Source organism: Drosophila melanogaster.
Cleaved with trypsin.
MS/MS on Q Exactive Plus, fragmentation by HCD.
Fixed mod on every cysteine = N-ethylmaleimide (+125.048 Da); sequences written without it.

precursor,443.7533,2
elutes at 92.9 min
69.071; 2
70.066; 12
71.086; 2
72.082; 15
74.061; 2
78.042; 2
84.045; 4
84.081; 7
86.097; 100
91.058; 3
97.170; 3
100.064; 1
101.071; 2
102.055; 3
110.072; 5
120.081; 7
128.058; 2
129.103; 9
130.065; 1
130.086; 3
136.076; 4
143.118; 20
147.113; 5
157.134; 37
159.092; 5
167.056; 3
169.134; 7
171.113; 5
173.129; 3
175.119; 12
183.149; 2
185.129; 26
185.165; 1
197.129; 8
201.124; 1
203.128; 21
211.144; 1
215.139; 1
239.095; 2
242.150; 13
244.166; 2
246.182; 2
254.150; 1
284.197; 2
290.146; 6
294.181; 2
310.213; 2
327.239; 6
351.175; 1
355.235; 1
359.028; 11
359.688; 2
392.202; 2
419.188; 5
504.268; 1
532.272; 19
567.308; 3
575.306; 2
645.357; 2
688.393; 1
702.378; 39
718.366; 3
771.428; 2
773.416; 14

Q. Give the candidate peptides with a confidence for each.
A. LAGILEDR
Probability: 99%

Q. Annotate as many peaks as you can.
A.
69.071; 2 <?>
70.066; 12 <?>
71.086; 2 <?>
72.082; 15 <?>
74.061; 2 <?>
78.042; 2 <?>
84.045; 4 <immonium E-H2O>
84.081; 7 <?>
86.097; 100 <immonium L/I>
91.058; 3 <?>
97.170; 3 <?>
100.064; 1 <?>
101.071; 2 <?>
102.055; 3 <immonium E>
110.072; 5 <?>
120.081; 7 <?>
128.058; 2 <?>
129.103; 9 <?>
130.065; 1 <?>
130.086; 3 <?>
136.076; 4 <?>
143.118; 20 <internal-GI-CO>
147.113; 5 <?>
157.134; 37 <a2>
159.092; 5 <?>
167.056; 3 <?>
169.134; 7 <?>
171.113; 5 <internal-GI>
173.129; 3 <?>
175.119; 12 <y1>
183.149; 2 <?>
185.129; 26 <b2>
185.165; 1 <?>
197.129; 8 <?>
201.124; 1 <?>
203.128; 21 <?>
211.144; 1 <?>
215.139; 1 <?>
239.095; 2 <?>
242.150; 13 <b3>
244.166; 2 <?>
246.182; 2 <?>
254.150; 1 <?>
284.197; 2 <internal-GIL>
290.146; 6 <y2>
294.181; 2 <?>
310.213; 2 <?>
327.239; 6 <a4>
351.175; 1 <?>
355.235; 1 <b4>
359.028; 11 <?>
359.688; 2 <?>
392.202; 2 <?>
419.188; 5 <y3>
504.268; 1 <?>
532.272; 19 <y4>
567.308; 3 <?>
575.306; 2 <?>
645.357; 2 <y5>
688.393; 1 <?>
702.378; 39 <y6>
718.366; 3 <?>
771.428; 2 <?>
773.416; 14 <y7>